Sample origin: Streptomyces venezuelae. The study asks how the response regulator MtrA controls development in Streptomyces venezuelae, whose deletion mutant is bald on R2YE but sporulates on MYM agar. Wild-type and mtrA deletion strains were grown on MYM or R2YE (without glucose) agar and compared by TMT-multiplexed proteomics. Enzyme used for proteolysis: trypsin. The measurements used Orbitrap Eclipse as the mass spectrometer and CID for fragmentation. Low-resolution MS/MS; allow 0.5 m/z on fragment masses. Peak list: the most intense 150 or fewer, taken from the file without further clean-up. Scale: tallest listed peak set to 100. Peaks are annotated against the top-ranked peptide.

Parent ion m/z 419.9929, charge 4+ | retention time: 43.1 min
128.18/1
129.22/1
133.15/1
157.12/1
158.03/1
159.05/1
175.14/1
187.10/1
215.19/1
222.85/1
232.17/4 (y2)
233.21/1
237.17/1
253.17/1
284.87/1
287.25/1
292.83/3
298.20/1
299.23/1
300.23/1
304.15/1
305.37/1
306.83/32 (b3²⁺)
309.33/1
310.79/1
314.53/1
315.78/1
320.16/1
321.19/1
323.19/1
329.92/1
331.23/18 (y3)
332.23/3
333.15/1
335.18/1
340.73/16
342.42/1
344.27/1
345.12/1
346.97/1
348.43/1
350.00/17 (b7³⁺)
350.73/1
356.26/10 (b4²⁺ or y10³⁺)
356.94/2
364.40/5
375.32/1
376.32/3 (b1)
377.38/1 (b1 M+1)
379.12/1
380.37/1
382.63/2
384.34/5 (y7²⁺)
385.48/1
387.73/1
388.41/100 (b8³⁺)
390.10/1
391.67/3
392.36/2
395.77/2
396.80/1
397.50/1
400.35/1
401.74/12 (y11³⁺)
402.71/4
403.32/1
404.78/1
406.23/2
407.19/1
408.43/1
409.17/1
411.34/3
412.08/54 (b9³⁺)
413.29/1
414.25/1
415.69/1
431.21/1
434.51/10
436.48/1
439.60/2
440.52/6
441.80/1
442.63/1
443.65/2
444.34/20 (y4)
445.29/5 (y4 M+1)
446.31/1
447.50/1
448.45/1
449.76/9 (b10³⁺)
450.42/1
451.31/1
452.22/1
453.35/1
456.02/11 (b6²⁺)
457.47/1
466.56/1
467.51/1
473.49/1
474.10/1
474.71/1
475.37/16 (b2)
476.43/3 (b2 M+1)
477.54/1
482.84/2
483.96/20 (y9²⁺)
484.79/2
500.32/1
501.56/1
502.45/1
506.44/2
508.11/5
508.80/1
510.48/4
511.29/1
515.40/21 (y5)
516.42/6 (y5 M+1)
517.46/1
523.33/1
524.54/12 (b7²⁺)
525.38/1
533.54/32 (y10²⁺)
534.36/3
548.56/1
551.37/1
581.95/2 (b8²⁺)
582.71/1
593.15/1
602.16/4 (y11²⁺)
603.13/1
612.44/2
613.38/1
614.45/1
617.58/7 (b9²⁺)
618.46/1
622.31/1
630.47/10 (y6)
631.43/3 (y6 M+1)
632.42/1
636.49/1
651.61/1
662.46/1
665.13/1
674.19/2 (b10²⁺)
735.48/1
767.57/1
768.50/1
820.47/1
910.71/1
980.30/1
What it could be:
1. [+304.2071]-AVHVAQHN[+0.9840]ALVGR (98%)
Modified residues: a TMTpro tag on the N-terminus and deamidation on N8; Chemical formula: C67[13C]7H122N22[15N]2O20; Precursor error: -1.1 ppm; Explained intensity: 75%; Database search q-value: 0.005; From protein: Fe-S cluster assembly protein SufD (sufD, A0A5P2AXJ1); Protein positions: 194-206